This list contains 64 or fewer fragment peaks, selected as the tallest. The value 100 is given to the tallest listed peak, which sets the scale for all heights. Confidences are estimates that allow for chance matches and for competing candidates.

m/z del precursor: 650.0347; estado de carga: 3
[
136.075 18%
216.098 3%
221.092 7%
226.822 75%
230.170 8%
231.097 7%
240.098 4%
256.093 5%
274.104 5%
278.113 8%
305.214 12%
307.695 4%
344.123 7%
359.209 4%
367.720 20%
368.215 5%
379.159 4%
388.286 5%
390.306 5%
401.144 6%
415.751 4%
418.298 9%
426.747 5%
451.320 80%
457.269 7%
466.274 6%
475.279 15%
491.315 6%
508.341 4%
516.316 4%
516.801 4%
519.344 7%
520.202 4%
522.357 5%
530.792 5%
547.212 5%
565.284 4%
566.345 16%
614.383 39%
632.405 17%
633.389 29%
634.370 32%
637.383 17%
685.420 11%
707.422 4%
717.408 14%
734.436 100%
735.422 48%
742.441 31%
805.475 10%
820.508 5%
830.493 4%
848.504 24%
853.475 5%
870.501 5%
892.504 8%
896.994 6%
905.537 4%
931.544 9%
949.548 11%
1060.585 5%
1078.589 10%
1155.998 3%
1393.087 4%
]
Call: [TMTpro]-ITDTLTEQGAYK[TMTpro]
P(correct): 0.99
Modifications: a TMTpro tag on the N-terminus and a TMTpro tag on K12 | Chemical formula: C74[13C]14H144N16[15N]4O28 | Monoisotopic mass: 1947.0810 Da | Protein's organism: Bdellovibrio bacteriovorus | Observed mass: 1947.082 Da
Peak labels: 136.075 (imm(Y)), 231.097 (int(TE)), 305.214 (tag ion), 307.695 (y2^2), 390.306 (a1), 418.298 (b1), 451.320 (y1), 519.344 (b2), 614.383 (y2), 634.370 (b3), 685.420 (y3), 707.422 (a4), 717.408 (b4-H2O), 735.422 (b4), 742.441 (y4), 820.508 (a5), 830.493 (b5-H2O), 848.504 (b5), 853.475 (y5-NH3), 870.501 (y5), 931.544 (b6-H2O), 949.548 (b6), 1060.585 (b7-H2O), 1078.589 (b7)

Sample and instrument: Species of origin: Bdellovibrio bacteriovorus HD100. For digestion, trypsin was used. Note that the instrument was Orbitrap Fusion Lumos.